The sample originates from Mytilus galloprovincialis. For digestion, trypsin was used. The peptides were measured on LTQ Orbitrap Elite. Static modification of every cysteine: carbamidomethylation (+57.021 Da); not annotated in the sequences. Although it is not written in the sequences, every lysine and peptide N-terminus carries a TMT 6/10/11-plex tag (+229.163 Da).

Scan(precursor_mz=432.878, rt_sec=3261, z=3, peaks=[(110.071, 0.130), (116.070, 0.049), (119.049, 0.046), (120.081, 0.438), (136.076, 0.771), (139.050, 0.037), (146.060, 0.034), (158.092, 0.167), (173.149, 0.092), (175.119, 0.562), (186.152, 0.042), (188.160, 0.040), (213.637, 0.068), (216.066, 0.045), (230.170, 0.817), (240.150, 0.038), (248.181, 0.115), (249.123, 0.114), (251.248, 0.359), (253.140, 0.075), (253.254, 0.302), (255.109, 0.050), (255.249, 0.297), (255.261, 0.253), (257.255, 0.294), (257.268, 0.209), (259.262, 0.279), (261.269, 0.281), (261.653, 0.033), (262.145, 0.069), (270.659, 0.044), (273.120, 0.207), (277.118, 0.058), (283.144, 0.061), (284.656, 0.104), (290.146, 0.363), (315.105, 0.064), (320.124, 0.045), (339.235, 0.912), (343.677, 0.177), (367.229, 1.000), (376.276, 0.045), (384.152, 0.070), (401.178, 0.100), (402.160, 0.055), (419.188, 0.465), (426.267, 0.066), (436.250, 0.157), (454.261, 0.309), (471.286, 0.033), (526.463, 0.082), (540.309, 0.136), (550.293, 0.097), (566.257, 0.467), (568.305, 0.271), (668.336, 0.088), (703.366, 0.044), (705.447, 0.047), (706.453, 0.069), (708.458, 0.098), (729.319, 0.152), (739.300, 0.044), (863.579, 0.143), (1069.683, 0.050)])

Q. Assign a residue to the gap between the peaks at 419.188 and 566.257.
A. The match is phenylalanine (F): gap 147.069, residue mass 147.068.

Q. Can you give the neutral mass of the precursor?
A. Take the m/z, subtract 1.00728, multiply what remains by 3, and you get 1295.612 Da.

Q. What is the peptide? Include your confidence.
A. HSNYFEDR [99%]

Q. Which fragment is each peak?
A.
y1+ +R	175.119
y2+ +D	290.146
y3+ +E	419.188
y4+ +F	566.257
y5+ +Y	729.319
b1+ +H	367.229
b2+ +S	454.261
b3+ +N	568.305
b3++	284.656
y1-NH3+	158.092
y2-NH3+	273.120
y3-H2O+	401.178
y3-NH3+	402.160
b2-H2O+	436.250
b3-H2O+	550.293
a1+	339.235
a2+	426.267
a3+	540.309
FE-CO internal	249.123
FE internal	277.118
imm. H	110.071
imm. F	120.081
imm. Y	136.076
intact tag	230.170

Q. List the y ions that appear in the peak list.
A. y1, y2, y3, y4 and y5.